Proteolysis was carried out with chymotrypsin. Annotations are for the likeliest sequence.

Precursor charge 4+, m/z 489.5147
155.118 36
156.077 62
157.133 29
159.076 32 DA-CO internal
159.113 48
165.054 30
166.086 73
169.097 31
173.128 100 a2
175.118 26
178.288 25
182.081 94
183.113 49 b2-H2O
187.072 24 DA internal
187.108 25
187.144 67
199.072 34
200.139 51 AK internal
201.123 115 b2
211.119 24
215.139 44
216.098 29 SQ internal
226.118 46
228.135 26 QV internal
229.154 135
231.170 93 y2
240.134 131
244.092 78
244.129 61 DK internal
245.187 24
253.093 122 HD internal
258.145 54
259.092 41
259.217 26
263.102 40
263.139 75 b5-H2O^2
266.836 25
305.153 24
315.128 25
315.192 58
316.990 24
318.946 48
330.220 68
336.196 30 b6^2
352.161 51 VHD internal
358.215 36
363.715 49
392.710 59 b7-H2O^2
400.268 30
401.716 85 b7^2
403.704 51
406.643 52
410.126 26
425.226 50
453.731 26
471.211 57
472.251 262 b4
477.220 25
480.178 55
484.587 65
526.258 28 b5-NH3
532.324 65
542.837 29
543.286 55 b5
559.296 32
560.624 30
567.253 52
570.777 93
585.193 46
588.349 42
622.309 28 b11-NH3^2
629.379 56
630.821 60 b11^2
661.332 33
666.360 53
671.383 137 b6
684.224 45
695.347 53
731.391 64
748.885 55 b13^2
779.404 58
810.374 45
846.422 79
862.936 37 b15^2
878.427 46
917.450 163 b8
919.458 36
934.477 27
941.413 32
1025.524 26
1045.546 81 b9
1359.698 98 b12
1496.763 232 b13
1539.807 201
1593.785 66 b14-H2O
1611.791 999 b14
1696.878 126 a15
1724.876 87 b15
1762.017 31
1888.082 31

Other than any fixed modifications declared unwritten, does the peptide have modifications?
No, none.

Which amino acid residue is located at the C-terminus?
L/I, leucine or isoleucine.

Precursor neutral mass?
Mass (neutral) 1954.030 Da, computed as (m/z − 1.00728) × 4.

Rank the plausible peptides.
SLRDAKMDKSQVHDIVL - almost certain, 99%